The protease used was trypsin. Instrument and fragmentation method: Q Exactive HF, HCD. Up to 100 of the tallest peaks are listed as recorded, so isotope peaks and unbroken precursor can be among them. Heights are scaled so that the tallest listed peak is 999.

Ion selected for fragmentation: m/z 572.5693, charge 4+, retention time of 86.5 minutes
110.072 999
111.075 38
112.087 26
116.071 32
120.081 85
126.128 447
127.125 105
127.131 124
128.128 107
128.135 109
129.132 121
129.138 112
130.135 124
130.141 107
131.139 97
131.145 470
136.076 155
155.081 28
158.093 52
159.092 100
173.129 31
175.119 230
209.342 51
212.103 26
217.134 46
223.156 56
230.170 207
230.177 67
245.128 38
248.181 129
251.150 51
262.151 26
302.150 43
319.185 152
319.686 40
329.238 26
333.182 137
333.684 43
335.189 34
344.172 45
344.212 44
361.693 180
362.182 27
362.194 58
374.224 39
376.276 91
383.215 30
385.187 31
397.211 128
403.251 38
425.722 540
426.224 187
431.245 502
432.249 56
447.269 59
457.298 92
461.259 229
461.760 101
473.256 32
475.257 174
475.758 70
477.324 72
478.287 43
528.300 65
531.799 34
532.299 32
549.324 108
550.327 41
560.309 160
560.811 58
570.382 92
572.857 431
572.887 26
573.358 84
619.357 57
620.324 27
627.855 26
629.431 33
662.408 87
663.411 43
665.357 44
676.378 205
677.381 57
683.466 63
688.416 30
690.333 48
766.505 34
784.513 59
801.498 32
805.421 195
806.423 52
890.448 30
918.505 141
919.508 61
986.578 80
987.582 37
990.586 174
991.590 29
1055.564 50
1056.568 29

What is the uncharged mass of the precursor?
2286.248 Da; that is (m/z − 1.00728) times 4.

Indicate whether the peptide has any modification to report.
Yes, as follows: a TMT 6/10/11-plex tag on the N-terminus.

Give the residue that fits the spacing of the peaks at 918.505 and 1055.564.
The gap is 137.059, which matches histidine (H), residue mass 137.059.

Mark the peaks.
{"175.119": "y1 +R", "262.151": "y2 +S", "619.357": "y5 +PFI", "676.378": "y6 +G", "805.421": "y7 +E", "918.505": "y8 +L", "1055.564": "y9 +H", "374.224": "b2 +[+229.1629]-SG", "431.245": "b3 +G", "528.300": "b4 +P", "665.357": "b5 +H", "333.182": "b5++", "361.693": "b6++ +G", "397.211": "b7++ +A", "425.722": "b8++ +G", "475.257": "b9++ +V", "531.799": "b10++ +L", "560.309": "b11++ +G", "158.093": "y1-NH3", "403.251": "a3", "155.081": "internal-GP", "212.103": "internal-GGP", "217.134": "internal-PF-CO", "223.156": "internal-LH-CO", "245.128": "internal-PF", "251.150": "internal-LH", "302.150": "internal-GPF", "110.072": "Imm-H", "112.087": "Imm-R-NH3", "120.081": "Imm-F", "230.170": "tag ion", "126.128": "tag reporter", "127.125": "tag reporter", "127.131": "tag reporter", "128.128": "tag reporter", "128.135": "tag reporter", "129.132": "tag reporter", "129.138": "tag reporter", "130.135": "tag reporter", "130.141": "tag reporter", "131.139": "tag reporter", "131.145": "tag reporter", "111.075": "Imm-H M+1", "333.684": "b5++ M+1", "362.194": "b6++ M+1", "426.224": "b8++ M+1", "432.249": "b3 M+1", "475.758": "b9++ M+1", "532.299": "b10++ M+1", "560.811": "b11++ M+1", "677.381": "y6 M+1", "806.423": "y7 M+1", "919.508": "y8 M+1", "1056.568": "y9 M+1"}

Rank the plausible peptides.
- [+229.1629]-SGGPHGAGVLGLHLEGPFISR, 0.99

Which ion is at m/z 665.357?
The ion b5 accounts for m/z 665.357: the first 5 residues (SGGPH), charge 1+.

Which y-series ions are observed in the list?
y1, y2, y5, y6, y7, y8 and y9.

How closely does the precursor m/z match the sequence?
Using the theoretical m/z of 572.5682, one obtains an error of +2.0 ppm.

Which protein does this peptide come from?
N-acetylglucosamine-6-phosphate deacetylase (AMDHD2, Q9Y303), residues 129 to 149.